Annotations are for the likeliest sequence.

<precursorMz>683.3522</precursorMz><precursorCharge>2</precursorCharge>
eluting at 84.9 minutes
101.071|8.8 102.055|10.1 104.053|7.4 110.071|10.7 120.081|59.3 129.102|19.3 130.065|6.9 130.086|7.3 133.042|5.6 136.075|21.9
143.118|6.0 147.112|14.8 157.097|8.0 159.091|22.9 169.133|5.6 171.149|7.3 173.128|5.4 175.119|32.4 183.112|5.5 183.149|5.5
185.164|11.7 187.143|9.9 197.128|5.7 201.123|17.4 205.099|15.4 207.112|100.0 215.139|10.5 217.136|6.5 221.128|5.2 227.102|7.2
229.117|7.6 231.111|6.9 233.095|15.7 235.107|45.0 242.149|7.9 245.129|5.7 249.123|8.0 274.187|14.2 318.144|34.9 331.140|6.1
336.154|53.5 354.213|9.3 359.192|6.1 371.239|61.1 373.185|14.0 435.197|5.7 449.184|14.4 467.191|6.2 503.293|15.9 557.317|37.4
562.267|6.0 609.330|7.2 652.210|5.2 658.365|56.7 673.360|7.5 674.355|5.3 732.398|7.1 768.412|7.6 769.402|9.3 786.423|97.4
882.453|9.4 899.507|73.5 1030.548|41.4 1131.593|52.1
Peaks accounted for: 175.119 (y1), 274.187 (y2), 371.239 (y3), 557.317 (y4), 658.365 (y5), 786.423 (y6), 899.507 (y7), 1030.548 (y8), 1131.593 (y9), 235.107 (b2), 336.154 (b3), 467.191 (b4), 354.213 (y3-NH3), 768.412 (y6-H2O), 769.402 (y6-NH3), 318.144 (b3-H2O), 449.184 (b4-H2O), 562.267 (b5-H2O), 207.112 (a2), 169.133 (int. PV-CO), 197.128 (int. PV), 205.099 (int. TM-CO), 217.136 (int. ML-CO), 221.128 (int. FT-CO), 231.111 (int. FT-H2O), 233.095 (int. TM), 242.149 (int. LQ), 245.129 (int. ML), 249.123 (int. FT), 101.071 (imm Q), 104.053 (imm M), 120.081 (imm F), 159.091 (imm W)
Top candidate: SFTMLQTWPVR
Confidence: 99%
PTMs: none
Chemical formula: C63H96N16O16S
Precursor error: -0.9 ppm
Bond coverage: 9 of 10
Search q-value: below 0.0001
Order not fixed by the main ion series: S1-F2

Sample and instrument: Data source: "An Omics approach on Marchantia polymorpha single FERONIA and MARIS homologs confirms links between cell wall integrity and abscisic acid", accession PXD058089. Sample: Marchantia polymorpha. Experimental condition: run type: fraction series; material: thallus with rhizoids; pooled conditions: Tak-1, Tak-2, Mpfer-1, Mpmri-1; extract: strong cation exchange fractionation; fraction: SCX fraction 8. The peptides come from proteins digested with trypsin. For these measurements the instrument was Q Exactive Plus and fragmentation was done by HCD.